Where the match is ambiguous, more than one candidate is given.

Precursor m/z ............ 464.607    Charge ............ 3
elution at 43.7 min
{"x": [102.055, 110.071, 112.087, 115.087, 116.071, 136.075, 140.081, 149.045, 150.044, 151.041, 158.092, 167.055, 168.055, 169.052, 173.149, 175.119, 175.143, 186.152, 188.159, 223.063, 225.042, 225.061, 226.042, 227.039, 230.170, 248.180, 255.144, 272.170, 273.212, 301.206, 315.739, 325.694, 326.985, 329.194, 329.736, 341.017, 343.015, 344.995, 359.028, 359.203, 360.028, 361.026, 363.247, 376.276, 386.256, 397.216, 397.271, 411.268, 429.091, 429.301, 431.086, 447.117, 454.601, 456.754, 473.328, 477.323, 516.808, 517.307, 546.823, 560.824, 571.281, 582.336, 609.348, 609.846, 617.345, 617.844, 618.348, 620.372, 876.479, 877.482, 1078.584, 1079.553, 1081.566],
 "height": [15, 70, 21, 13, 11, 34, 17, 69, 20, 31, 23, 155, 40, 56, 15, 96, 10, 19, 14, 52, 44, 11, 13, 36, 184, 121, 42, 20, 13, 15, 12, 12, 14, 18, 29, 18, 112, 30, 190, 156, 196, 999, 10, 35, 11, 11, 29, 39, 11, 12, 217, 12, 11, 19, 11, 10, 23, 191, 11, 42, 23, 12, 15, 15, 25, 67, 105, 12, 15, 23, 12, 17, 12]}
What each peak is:
  175.12 y1 +R
  272.17 y2 +P
  359.20 y3 +S
  571.28 y5 +PD
  301.21 b1 +(tmt)-A
  329.74 b2²⁺ +K(tmt)
  411.27 b3²⁺ +Y
  517.31 b5²⁺ +PD
  560.82 b6²⁺ +S
  609.35 b7²⁺ +P
  158.09 y1-NH3
  255.14 y2-NH3
  273.21 a1
  112.09 imm R-NH3
  136.08 imm Y
  230.17 whole tag
  609.85 b7²⁺ iso1
Rank 1: (tmt)-AK(tmt)YPDSPR (almost certain, 99%)
Molecular formula: C57[13C]8H104N14[15N]2O17 | Theoretical neutral mass: 1390.7974 Da | Intensity explained: 23% | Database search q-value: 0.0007 | Organism: Canis lupus | Order not shown by the fragments: P4-D5

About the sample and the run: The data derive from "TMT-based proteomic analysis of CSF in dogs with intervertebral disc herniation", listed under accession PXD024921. The sample material stems from Canis lupus familiaris. Conditions of this sample: material: cerebrospinal fluid; multiplexed groups: intervertebral disc herniation and healthy control, with pooled internal standard. Proteins were subjected to digestion with trypsin. Instrument of acquisition: Q Exactive Plus.